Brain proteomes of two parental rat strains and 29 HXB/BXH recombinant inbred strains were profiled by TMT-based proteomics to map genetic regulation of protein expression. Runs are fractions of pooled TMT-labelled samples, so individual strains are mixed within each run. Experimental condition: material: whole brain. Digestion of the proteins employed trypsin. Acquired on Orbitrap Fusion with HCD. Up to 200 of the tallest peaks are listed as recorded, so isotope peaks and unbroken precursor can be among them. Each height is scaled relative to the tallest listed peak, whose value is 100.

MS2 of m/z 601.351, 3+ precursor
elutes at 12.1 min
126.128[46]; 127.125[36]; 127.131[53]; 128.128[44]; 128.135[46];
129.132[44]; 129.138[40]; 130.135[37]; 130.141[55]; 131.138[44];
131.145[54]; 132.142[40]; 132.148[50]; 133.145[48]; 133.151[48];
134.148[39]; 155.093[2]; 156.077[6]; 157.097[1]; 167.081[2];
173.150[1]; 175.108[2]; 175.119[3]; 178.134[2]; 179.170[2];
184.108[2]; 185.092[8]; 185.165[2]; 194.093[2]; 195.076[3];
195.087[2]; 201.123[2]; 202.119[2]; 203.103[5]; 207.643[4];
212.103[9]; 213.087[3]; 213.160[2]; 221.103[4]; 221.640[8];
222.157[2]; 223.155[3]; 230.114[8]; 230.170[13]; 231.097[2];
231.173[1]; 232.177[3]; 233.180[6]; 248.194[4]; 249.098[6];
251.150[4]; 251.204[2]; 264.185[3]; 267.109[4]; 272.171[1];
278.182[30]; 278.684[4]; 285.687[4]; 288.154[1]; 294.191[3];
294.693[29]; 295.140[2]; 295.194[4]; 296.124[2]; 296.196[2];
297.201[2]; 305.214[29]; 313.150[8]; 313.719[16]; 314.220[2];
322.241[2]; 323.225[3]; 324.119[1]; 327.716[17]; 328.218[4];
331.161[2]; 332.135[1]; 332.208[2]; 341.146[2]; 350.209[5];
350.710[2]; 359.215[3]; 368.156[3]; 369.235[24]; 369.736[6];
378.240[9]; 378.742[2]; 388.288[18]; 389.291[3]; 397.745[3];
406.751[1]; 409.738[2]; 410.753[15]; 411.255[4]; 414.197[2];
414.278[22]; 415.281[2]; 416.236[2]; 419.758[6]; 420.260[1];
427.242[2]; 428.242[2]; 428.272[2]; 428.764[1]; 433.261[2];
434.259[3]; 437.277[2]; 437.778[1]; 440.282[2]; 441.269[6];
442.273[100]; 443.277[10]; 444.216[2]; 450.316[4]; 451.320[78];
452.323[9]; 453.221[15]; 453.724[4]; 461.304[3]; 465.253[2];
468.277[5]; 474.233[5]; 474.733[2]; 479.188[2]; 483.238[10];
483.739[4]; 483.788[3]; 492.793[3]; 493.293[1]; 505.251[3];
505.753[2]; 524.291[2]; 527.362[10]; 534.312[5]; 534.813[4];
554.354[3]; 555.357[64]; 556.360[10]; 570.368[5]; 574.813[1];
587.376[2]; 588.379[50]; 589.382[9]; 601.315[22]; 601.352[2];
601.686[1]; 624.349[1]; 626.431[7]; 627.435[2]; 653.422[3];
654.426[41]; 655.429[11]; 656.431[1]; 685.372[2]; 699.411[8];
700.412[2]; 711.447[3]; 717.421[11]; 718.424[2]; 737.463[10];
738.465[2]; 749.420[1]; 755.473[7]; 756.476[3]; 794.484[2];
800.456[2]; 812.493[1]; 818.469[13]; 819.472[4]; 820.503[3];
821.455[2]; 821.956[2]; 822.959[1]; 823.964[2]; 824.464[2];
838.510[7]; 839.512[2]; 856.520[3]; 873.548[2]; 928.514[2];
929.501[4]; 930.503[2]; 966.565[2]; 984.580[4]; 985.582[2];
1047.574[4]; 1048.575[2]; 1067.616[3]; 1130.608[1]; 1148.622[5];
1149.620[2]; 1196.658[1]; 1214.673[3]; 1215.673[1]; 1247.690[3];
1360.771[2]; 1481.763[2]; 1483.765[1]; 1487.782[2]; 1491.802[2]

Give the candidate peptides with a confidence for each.
1. [TMTpro]-HLVTTQTEHK[TMTpro] (confidence 99%)

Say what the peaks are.
442.273 (b(1)), 451.320 (y(1)), 555.357 (b(2)), 130.141 (reporter ion), 131.145 (reporter ion), 127.131 (reporter ion), 132.148 (reporter ion), 588.379 (y(2)), 133.151 (reporter ion), 133.145 (reporter ion), 126.128 (reporter ion), 128.135 (reporter ion), 128.128 (reporter ion), 129.132 (reporter ion), 131.138 (reporter ion), 654.426 (b(3)), 129.138 (reporter ion), 132.142 (reporter ion), 134.148 (reporter ion), 130.135 (reporter ion), 127.125 (reporter ion), 278.182 (b(2)^2), 305.214 (intact tag), 294.693 (y(2)^2), 369.235 (b(4)-18^2), 414.278 (a(1)), 327.716 (b(3)^2), 818.469 (y(4)), 655.429 (b(3) isotope), 717.421 (y(3)), 443.277 (b(1) isotope), 556.360 (b(2) isotope), 737.463 (b(4)-18), 527.362 (a(2)), 212.103 (int TQ-18), 378.240 (b(4)^2), 589.382 (y(2) isotope), 452.323 (y(1) isotope), 185.092 (int TT-18), 313.150 (int TTQ-18), 221.640 (b(1)^2), 230.114 (int TQ), 699.411 (y(3)-18), 755.473 (b(4)), 838.510 (b(5)-18), 626.431 (a(3)), 369.736 (b(4)-18^2 isotope), 249.098 (int EH-18), 419.758 (b(5)-18^2), 570.368 (y(2)-18), 534.312 (b(7)-18^2), 1148.622 (y(7)), 203.103 (int TT), 350.209 (y(3)-18^2), 929.501 (y(5)-17), 984.580 (b(6)), 1047.574 (y(6)), 819.472 (y(4) isotope), 278.684 (b(2)^2 isotope), 295.194 (y(2)^2 isotope), 267.109 (int EH), 328.218 (b(3)^2 isotope), 534.813 (b(7)-18^2 isotope), 756.476 (b(4) isotope), 1067.616 (b(7)-18), 856.520 (b(5)), 1247.690 (y(8)), 368.156 (int TEH), 492.793 (b(6)^2), 1214.673 (b(8)), 483.788 (b(6)-18^2), 359.215 (y(3)^2), 213.087 (int TE-18), 524.291 (y(6)^2), 378.742 (b(4)^2 isotope), 465.253 (y(5)-17^2), 409.738 (y(4)^2), 185.165 (int LV-28), 201.123 (int VT), 930.503 (y(5)-17 isotope), 738.465 (b(4)-18 isotope), 966.565 (b(6)-18), 1149.620 (y(7) isotope), 331.161 (int TTQ), 928.514 (y(5)-18), 1048.575 (y(6) isotope), 700.412 (y(3)-18 isotope), 213.160 (int LV), 202.119 (int TQ-28), 175.108 (int TT-28), 800.456 (y(4)-18), 415.281 (a(1) isotope), 839.512 (b(5)-18 isotope), 627.435 (a(3) isotope), 1360.771 (y(9)), 718.424 (y(3) isotope), 601.352 (precursor^3), 350.710 (y(3)-18^2 isotope), 985.582 (b(6) isotope), 231.097 (int TE), 420.260 (b(5)-18^2 isotope), 1196.658 (b(8)-18), 601.686 (precursor^3 isotope), 428.764 (b(5)^2), 624.349 (y(8)^2), 1215.673 (b(8) isotope), 1130.608 (y(7)-18), 574.813 (y(7)^2), 656.431 (b(3) 2nd isotope), 493.293 (b(6)^2 isotope)

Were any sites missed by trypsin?
Zero.

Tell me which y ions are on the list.
y1, y2, y3, y4, y6, y7, y8 and y9.

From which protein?
Cysteine desulfurase (Nfs1, Q99P39), residues 142 to 151.

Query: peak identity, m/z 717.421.
The peak at m/z 717.421 is y(3): the last 3 residues (EHK), charge 1+.